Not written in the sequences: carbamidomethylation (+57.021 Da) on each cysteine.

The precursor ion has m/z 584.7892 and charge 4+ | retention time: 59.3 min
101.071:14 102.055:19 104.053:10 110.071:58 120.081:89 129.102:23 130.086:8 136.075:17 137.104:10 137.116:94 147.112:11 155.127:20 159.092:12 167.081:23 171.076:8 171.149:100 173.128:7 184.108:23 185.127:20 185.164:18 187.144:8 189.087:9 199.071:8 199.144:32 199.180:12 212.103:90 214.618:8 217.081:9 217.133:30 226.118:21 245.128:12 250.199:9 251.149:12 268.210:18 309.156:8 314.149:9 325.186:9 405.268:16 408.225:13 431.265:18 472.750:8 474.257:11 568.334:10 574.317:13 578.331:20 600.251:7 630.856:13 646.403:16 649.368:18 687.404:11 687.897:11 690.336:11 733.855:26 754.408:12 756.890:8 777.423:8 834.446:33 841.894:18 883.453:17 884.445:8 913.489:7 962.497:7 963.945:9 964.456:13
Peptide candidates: {"VVPNPFSESGGDMK[+8.0142]EWYHIK[+8.0142]": "almost certain"}
Modifications: a heavy SILAC label on K14 and a heavy SILAC label on K20
Elemental formula: C94[13C]12H154N22[15N]4O31S
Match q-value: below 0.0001
Protein match: DNA ligase 3 (LIG3, P49916)
Observed mass: 2335.128 Da
Interpreted peaks: imm E 102.055; imm M 104.053; imm H 110.071; imm F 120.081; imm Y 136.075; y1-H2O 137.116; y1 155.127; imm W 159.092; a2 171.149; b2 199.144; y2-H2O 250.199; y2 268.210; internal-PNP 309.156; y3 405.268; internal-VPNP 408.225; y4 568.334; y11^2+ 690.336; y12^2+ 733.855; y5 754.408; y14^2+ 841.894; y6 883.453; y16^2+ 963.945

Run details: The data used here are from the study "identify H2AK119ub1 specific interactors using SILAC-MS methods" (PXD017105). The sample was sourced from Homo sapiens. Conditions of this sample: strain: HEK293T; material: nuclear extract pull-down; extract: mononucleosome pull-down, in-gel digest; bait: H2AK119ub1 mononucleosome and unmodified H2A mononucleosome mixed. Enzymatic digestion was performed using trypsin. Measured on Q Exactive (HCD).